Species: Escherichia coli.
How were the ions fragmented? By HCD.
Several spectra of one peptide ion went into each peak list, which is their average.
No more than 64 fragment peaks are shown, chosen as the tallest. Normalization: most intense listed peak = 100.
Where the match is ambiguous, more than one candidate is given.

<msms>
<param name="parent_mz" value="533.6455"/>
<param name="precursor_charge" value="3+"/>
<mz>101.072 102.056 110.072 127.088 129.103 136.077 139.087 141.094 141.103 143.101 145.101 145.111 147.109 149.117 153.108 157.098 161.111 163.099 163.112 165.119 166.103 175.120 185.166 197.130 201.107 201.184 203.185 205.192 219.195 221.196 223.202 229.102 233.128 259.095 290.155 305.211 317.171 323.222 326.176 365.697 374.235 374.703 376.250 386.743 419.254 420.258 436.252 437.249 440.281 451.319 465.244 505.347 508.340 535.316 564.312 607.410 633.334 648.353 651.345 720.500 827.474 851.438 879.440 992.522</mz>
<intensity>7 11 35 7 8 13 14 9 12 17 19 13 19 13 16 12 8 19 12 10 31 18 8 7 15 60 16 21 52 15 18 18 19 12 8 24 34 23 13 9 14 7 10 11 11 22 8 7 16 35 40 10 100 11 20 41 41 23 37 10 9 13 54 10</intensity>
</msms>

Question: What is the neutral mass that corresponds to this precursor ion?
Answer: By the relation M = (m/z − 1.00728) × 3, M is 1597.915 Da.

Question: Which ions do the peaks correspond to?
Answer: 305.211 is intact tag, 437.249 is a1, 451.319 is y1, 465.244 is b1, 508.340 is y2, 564.312 is b2, 607.410 is y3, 633.334 is b3-H2O, 651.345 is b3, 851.438 is a5, 879.440 is b5, 992.522 is b6

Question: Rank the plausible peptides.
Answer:
  (itraq8)-C(cam)VSPMIVGK(itraq8) (99%)

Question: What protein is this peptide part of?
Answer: Formate acetyltransferase 1 (pflB, P09373), residues 420 to 428.

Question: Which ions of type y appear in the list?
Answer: y1, y2 and y3.